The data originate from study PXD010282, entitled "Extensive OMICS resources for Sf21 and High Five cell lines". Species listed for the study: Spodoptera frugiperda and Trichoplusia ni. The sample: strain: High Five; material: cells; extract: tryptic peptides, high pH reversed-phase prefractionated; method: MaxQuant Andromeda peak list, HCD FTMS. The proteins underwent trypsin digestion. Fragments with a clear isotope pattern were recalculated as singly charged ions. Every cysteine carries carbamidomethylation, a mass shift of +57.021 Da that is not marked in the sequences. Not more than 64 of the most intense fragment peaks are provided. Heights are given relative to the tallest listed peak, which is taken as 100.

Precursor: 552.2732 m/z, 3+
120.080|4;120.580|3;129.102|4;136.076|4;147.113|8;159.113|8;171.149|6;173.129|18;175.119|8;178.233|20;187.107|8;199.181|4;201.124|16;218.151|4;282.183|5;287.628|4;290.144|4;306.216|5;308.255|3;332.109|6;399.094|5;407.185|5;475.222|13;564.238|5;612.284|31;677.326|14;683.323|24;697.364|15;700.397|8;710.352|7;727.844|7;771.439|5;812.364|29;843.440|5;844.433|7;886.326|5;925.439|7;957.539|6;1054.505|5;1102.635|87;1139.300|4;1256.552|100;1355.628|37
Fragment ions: 159.113 is internal SV-CO; 173.129 is a2; 175.119 is y1; 187.107 is internal SV; 201.124 is b2; 282.183 is b3-H2O; 290.144 is y2; 332.109 is internal SDE; 475.222 is y4; 612.284 is y5; 683.323 is y6; 727.844 is y13²⁺; 812.364 is y7; 843.440 is b8; 925.439 is y8; 1054.505 is y9; 1256.552 is y11; 1355.628 is y12
Leading candidate: LSVVSDELEAHANDR, 99%
Mods: none; Calculated monoisotopic mass: 1653.7958 Da; Explained intensity: 58%; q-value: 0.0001; Measured neutral mass: 1653.798 Da